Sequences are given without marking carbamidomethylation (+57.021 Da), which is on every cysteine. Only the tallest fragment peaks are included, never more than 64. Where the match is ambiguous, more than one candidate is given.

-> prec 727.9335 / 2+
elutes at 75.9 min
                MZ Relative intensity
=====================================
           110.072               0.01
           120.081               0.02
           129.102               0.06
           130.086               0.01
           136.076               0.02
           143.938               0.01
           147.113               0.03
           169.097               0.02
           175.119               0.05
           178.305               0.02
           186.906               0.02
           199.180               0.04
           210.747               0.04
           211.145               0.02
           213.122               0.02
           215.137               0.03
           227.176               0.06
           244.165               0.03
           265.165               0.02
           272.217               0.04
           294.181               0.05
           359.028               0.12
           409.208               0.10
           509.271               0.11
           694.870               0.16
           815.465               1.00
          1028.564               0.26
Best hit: LLVTAAAPPVDLFK
Certainty: 0.90
Mods: none
Mass error: -1.4 ppm
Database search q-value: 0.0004
Organism: Chlamydomonas reinhardtii
Peak identities:
immonium F: 120.081
y1-18: 129.102
y1-17: 130.086
y1: 147.113
int AP: 169.097
a2: 199.180
b2: 227.176
y2: 294.181
int PPVD: 409.208
y7: 815.465
y10: 1028.564

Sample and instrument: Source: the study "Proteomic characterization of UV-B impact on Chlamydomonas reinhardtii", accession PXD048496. The sample derives from Chlamydomonas reinhardtii. The sample: material: cells, membrane-enriched pellet; treatment: control (UV-B blocked); time: 16 h; medium: High Salt Medium. Cleaved with trypsin. Acquisition instrument: Q Exactive HF.